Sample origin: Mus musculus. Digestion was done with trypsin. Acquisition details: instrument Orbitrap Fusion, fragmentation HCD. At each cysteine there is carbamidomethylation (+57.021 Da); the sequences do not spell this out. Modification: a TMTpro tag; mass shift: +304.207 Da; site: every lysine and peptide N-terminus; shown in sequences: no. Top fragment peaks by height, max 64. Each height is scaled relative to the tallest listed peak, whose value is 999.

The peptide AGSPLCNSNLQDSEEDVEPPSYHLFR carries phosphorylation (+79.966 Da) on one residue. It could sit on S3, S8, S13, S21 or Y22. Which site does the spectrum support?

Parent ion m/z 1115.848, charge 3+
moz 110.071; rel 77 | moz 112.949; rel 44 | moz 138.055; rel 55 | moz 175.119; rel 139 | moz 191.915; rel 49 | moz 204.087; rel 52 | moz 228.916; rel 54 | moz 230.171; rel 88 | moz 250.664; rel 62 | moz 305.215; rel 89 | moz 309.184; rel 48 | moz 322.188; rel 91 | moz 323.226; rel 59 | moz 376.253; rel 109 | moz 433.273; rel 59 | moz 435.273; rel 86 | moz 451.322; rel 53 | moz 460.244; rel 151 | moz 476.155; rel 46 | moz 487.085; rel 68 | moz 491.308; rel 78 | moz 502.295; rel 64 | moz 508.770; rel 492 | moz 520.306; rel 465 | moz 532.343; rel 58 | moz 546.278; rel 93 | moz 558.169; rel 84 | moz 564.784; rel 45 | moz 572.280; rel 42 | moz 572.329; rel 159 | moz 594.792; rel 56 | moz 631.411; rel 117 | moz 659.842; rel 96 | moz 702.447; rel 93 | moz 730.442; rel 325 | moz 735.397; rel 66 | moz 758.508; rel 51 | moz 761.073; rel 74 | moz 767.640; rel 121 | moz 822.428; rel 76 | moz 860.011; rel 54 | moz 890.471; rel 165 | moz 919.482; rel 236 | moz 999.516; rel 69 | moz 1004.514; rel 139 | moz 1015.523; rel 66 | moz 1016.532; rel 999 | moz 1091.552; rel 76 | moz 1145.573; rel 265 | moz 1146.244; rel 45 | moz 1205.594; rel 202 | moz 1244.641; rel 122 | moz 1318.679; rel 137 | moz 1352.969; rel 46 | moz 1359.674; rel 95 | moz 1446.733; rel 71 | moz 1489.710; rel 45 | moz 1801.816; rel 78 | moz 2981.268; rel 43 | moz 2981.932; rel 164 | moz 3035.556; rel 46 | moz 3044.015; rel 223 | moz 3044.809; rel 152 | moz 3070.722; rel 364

Checked against b8 at 1091.552, b9 at 1205.594 and b10 at 1318.679: S13 fits, no fit for S8. When tested against y8++ at 508.770, y8 at 1016.532 and y9 at 1145.573, the placement at S13 holds and the placement at S21 does not. What is seen for y8++ at 508.770, y8 at 1016.532 and y9 at 1145.573 fits S13 and does not fit Y22. S13 bears the modification, and the peptide is AGSPLCNSNLQDS[Phospho]EEDVEPPSYHLFR.

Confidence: 0.99
Assigned peaks:
- y1, 175.119
- y2, 322.188
- y3, 435.273
- y4, 572.329
- y5, 735.397
- y6, 822.428
- y7, 919.482
- y7++, 460.244
- y8, 1016.532
- y8++, 508.770
- y9, 1145.573
- y10, 1244.641
- y11, 1359.674
- b1, 376.253
- b2, 433.273
- b3, 520.306
- b5, 730.442
- b6, 890.471
- b7, 1004.514
- b8, 1091.552
- b9, 1205.594
- b10, 1318.679
- b11, 1446.733
- y8-NH3, 999.516
- y9-NH3++, 564.784
- y15-H3PO4, 1801.816
- b3-H2O, 502.295
- a5, 702.447
- internal-CNSN, 476.155
- immonium H, 110.071
- intact tag, 305.215